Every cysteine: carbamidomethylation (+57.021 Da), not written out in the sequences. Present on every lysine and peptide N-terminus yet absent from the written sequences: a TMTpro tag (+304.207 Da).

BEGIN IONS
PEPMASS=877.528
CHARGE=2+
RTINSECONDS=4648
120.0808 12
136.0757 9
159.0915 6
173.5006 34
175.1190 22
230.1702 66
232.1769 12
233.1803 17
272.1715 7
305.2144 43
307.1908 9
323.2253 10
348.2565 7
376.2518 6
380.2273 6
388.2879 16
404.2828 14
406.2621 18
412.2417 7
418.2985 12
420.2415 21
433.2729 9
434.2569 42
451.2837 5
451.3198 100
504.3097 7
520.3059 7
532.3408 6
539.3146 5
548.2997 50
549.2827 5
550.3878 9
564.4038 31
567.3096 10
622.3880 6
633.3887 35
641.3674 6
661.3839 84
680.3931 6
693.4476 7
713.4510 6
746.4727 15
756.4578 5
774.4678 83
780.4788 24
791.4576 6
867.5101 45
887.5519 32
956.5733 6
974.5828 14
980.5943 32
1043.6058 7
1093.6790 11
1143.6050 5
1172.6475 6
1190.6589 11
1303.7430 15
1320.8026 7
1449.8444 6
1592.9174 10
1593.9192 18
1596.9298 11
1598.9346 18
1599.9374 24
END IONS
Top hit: ENLILSSELK (99%)
Modified residues: only the fixed ones; Chemical formula: C66[13C]14H138N14[15N]4O24; Theoretical neutral mass: 1753.0482 Da; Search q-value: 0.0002; Protein's organism: Rattus norvegicus; Stretches of unproven order: none
Fragment matches:
ion	m/z
y1	451.3198
b3	661.3839
b4	774.4678
b2	548.2997
y5	867.5101
cleaved tag	305.2144
b1	434.2569
a3	633.3887
y6	980.5943
b5	887.5519
y2	564.4038
y4	780.4788
a1	406.2621
b9	1303.7430
a4	746.4727
b6	974.5828
b8	1190.6589
y7	1093.6790
b7-H2O	1043.6058
y9	1320.8026
y3	693.4476
a2	520.3059
b8-H2O	1172.6475
b6-H2O	956.5733
b4-H2O	756.4578

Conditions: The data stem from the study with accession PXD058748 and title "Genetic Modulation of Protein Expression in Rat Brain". Species sampled: Rattus norvegicus. Sample conditions: material: whole brain. Cleaved with trypsin. How were the spectra acquired? On Orbitrap Fusion, using HCD.